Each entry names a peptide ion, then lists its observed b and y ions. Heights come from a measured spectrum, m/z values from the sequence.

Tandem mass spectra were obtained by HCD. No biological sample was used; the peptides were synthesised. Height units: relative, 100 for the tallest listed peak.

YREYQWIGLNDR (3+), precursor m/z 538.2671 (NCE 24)
175.119 = 2.3 <y1>; 259.140 = 0.5 <y4^2>; 287.651 = 0.9 <y5^2>; 290.146 = 0.6 <y2>
306.642 = 0.1 <b4^2>; 320.172 = 0.7 <b2>; 344.193 = 4.5 <y6^2>; 370.672 = 3.7 <b5^2>
404.189 = 5.7 <y3>; 437.233 = 1.0 <y7^2>; 449.214 = 0.8 <b3>; 463.711 = 13.8 <b6^2>
517.273 = 6.1 <y4>; 520.253 = 3.7 <b7^2>; 548.764 = 1.4 <b8^2>; 574.294 = 100.0 <y5>
612.278 = 3.3 <b4>; 687.378 = 16.5 <y6>; 725.365 = 0.1 <y11^2>; 740.336 = 22.5 <b5>
873.458 = 5.8 <y7>; 926.416 = 33.2 <b6>; 1039.500 = 1.2 <b7>; 1096.521 = 1.0 <b8>

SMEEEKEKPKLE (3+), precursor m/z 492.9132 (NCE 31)
148.060 = 10.9 <y1>; 219.080 = 20.0 <b2>; 243.650 = 1.2 <y4^2>; 261.145 = 13.3 <y2>
307.697 = 0.7 <y5^2>; 348.122 = 2.4 <b3>; 372.219 = 0.4 <y6^2>; 389.239 = 3.0 <y3>
436.266 = 7.9 <y7^2>; 477.165 = 0.7 <b4>; 486.292 = 25.4 <y4>; 500.787 = 13.2 <y8^2>
565.309 = 17.7 <y9^2>; 606.208 = 0.3 <b5>; 608.798 = 1.4 <b10^2>; 614.387 = 8.2 <y5>
629.830 = 100.0 <y10^2>; 665.340 = 0.8 <b11^2>; 695.350 = 19.2 <y11^2>; 743.430 = 7.5 <y6>
863.345 = 0.5 <b7>; 871.525 = 4.6 <y7>; 991.440 = 0.2 <b8>; 1000.567 = 3.0 <y8>
1129.610 = 0.8 <y9>

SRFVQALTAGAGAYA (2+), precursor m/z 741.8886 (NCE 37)
253.118 = 100.0 <y2>; 452.256 = 32.7 <b8^2>; 516.285 = 41.0 <b10^2>; 618.336 = 33.0 <b5>
689.373 = 43.1 <b6>; 802.457 = 57.6 <b7>; 903.505 = 33.1 <b8>; 1031.563 = 34.8 <b10>
1159.622 = 49.9 <b12>; 1230.659 = 49.6 <b13>

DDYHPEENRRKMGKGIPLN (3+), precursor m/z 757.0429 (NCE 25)
133.061 = 8.3 <y1>; 246.145 = 4.2 <y2>; 343.198 = 55.4 <y3>; 531.183 = 16.3 <b4>
692.404 = 7.0 <y12^2>; 869.973 = 41.3 <y15^2>; 963.966 = 100.0 <b16^2>; 1069.034 = 11.7 <b18^2>

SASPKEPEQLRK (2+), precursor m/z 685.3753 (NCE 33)
147.113 = 4.9 <y1>; 159.076 = 15.5 <b2>; 246.108 = 7.5 <b3>; 303.214 = 2.7 <y2>
416.298 = 1.9 <y3>; 450.251 = 4.8 <y7^2>; 471.256 = 2.4 <b5>; 514.298 = 12.0 <y8^2>
544.357 = 5.7 <y4>; 562.825 = 99.9 <y9^2>; 600.299 = 22.3 <b6>; 606.341 = 42.7 <y10^2>
612.323 = 10.4 <b11^2>; 641.859 = 2.9 <y11^2>; 770.452 = 100.0 <y6>; 899.495 = 42.9 <y7>
1027.589 = 13.5 <y8>; 1124.642 = 22.4 <y9>; 1211.674 = 3.5 <y10>

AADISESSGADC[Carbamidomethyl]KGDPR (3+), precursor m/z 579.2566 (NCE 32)
143.081 = 10.2 <b2>; 175.119 = 4.5 <y1>; 258.108 = 27.5 <b3>; 272.172 = 100.0 <y2>
366.677 = 0.3 <y6^2>; 371.193 = 1.3 <b4>; 387.199 = 0.5 <y3>; 424.190 = 0.2 <y7^2>
444.220 = 1.2 <y4>; 458.225 = 1.0 <b5>; 459.709 = 0.1 <y8^2>; 488.219 = 0.9 <y9^2>
531.735 = 1.3 <y10^2>; 572.315 = 0.6 <y5>; 575.251 = 3.4 <y11^2>; 587.267 = 0.2 <b6>
639.773 = 2.3 <y12^2>; 674.299 = 0.8 <b7>; 675.286 = 0.1 <b14^2>; 683.289 = 10.2 <y13^2>
732.346 = 1.9 <y6>; 739.831 = 1.9 <y14^2>; 797.344 = 2.7 <y15^2>; 832.863 = 0.5 <y16^2>
847.373 = 1.5 <y7>; 918.410 = 0.7 <y8>; 975.431 = 1.6 <y9>; 1062.463 = 1.3 <y10>
1149.495 = 1.6 <y11>; 1278.538 = 0.2 <y12>; 1365.570 = 0.5 <y13>